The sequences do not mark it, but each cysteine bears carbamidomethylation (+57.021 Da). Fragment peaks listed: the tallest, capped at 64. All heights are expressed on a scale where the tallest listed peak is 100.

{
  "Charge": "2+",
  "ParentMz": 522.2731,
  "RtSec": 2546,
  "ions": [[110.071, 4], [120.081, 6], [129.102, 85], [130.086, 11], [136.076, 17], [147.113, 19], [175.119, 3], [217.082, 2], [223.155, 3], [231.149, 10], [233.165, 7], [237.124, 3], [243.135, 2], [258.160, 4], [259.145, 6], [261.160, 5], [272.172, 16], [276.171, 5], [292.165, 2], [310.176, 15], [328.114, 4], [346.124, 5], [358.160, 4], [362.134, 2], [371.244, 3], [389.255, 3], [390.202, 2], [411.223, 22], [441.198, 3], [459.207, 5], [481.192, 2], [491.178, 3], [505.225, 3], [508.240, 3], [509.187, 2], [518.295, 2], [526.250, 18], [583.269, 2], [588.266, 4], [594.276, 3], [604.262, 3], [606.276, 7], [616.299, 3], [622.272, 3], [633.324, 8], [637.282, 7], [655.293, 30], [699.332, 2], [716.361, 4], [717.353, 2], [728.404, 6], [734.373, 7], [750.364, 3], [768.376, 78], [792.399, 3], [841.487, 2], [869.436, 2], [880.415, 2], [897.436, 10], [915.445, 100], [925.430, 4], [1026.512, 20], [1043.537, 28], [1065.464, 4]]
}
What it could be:
1) KFIEDTYK, 99%
Modifications: none
Calculated mass: 1042.5335 Da
Share of listed intensity explained: 83%
Backbone bonds with an ion: 7 of 7
Order not fixed by the main ion series: none
Annotation:
  120.081 imm F
  129.102 y1-H2O
  130.086 y1-NH3
  136.076 imm Y
  147.113 y1
  217.082 internal DT
  233.165 internal FI-CO
  243.135 internal IE
  258.160 b2-H2O
  259.145 b2-NH3
  261.160 internal FI
  276.171 b2
  292.165 y2-H2O
  310.176 y2
  328.114 internal EDT-H2O
  346.124 internal EDT
  358.160 internal IED
  371.244 b3-H2O
  389.255 b3
  390.202 internal FIE
  411.223 y3
  459.207 internal IEDT
  508.240 y4-H2O
  509.187 internal EDTY
  518.295 b4
  526.250 y4
  616.299 b5-NH3
  633.324 b5
  637.282 y5-H2O
  655.293 y5
  716.361 b6-H2O
  734.373 b6
  750.364 y6-H2O
  768.376 y6
  869.436 a7
  880.415 b7-NH3
  897.436 b7
  915.445 y7
  1043.537 precursor

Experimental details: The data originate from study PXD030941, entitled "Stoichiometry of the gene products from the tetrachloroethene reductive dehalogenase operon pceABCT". Enzyme used for proteolysis: trypsin. The experiment used Orbitrap Exploris 480 as its mass spectrometer.